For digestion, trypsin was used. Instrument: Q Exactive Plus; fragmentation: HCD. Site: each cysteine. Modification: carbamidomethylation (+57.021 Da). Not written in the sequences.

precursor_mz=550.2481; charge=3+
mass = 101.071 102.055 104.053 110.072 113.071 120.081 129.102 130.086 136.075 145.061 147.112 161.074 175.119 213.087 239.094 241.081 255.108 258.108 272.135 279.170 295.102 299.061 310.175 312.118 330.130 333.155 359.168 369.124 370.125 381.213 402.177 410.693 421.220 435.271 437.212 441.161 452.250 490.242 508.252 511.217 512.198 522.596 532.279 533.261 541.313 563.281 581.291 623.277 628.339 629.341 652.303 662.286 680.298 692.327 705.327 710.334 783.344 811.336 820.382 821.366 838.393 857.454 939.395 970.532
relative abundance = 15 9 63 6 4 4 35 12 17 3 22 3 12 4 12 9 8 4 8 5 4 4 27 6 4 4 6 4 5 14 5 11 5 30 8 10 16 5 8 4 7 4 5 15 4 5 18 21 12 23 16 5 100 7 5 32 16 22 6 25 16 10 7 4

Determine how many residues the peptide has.
14 residues long.

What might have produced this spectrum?
RYTSN(deam)GMQEEAAYK - high

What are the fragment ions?
680.30: b6, 104.05: imm M, 129.10: y1-H2O, 710.33: y6, 310.18: y2, 821.37: y7-NH3, 147.11: y1, 811.34: b7, 623.28: b5, 581.29: y5, 136.08: imm Y, 652.30: a6, 838.39: y7, 783.34: a7, 452.25: y4, 101.07: imm Q, 381.21: y3, 130.09: y1-NH3, 410.69: y7-H2O 2+, 102.06: imm E, 508.25: b4, 692.33: y6-H2O, 939.40: b8, 312.12: int EEA-H2O, 820.38: y7-H2O, 490.24: b4-H2O, 421.22: b3, 662.29: b6-H2O, 563.28: y5-H2O, 330.13: int EEA, 258.11: int QE

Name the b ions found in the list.
b3, b4, b5, b6, b7 and b8.

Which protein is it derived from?
Ketol-acid reductoisomerase, chloroplastic (Mp_1g12950, A0AAF6APK1), residues 338 to 351 (other genes whose proteins hold it: 1).

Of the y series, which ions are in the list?
y1, y2, y3, y4, y5, y6 and y7.

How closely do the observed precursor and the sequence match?
With a calculated m/z of 550.2472, the error comes to +1.6 ppm.